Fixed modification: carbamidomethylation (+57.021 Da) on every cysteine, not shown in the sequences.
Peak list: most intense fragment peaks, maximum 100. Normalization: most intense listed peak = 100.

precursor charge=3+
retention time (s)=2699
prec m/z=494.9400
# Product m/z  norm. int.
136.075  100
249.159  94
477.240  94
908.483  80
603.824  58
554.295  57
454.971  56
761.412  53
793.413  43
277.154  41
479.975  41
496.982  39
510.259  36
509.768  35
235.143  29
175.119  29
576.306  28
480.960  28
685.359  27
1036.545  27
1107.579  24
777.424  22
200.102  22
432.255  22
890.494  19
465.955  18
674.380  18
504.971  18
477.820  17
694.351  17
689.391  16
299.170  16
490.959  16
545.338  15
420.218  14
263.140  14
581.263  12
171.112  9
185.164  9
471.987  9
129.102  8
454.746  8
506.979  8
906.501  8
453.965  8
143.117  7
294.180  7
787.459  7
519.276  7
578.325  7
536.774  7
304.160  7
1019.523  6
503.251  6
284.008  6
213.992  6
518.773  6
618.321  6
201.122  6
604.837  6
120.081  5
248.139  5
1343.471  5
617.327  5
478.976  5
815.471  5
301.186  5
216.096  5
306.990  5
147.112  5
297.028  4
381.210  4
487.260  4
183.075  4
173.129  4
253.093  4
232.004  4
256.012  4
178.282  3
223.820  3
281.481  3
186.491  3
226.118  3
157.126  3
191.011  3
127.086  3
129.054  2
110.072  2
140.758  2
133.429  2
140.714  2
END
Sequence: IYVAQFSEIKER
Estimated confidence: 90%
Alternatives: none
PTMs: none; Monoisotopic mass: 1481.7878 Da; Precursor mass error: +7.0 ppm; Share of listed intensity explained: 54%; Taxon: Homo sapiens; Observed mass: 1481.798 Da; Residues whose order the peaks leave open: none
Peaks accounted for:
120.08,imm F
136.08,imm Y
143.12,internal-VA-CO
171.11,internal-VA
175.12,y1
200.10,internal-AQ
235.14,internal-YV-CO
249.16,a2
263.14,internal-YV
277.15,b2
299.17,internal-VAQ
304.16,y2
381.21,y6²⁺
432.26,y3
454.75,y7²⁺
509.77,y8-H2O²⁺
510.26,y8-NH3²⁺
518.77,y8²⁺
519.28,y8²⁺ isotope
545.34,y4
554.30,y9²⁺
603.82,y10²⁺
674.38,y5
685.36,y11²⁺
761.41,y6
908.48,y7
1019.52,y8-NH3
1036.55,y8
1107.58,y9

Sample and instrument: In terms of species, the sample is from Homo sapiens. The method of fragmentation was HCD.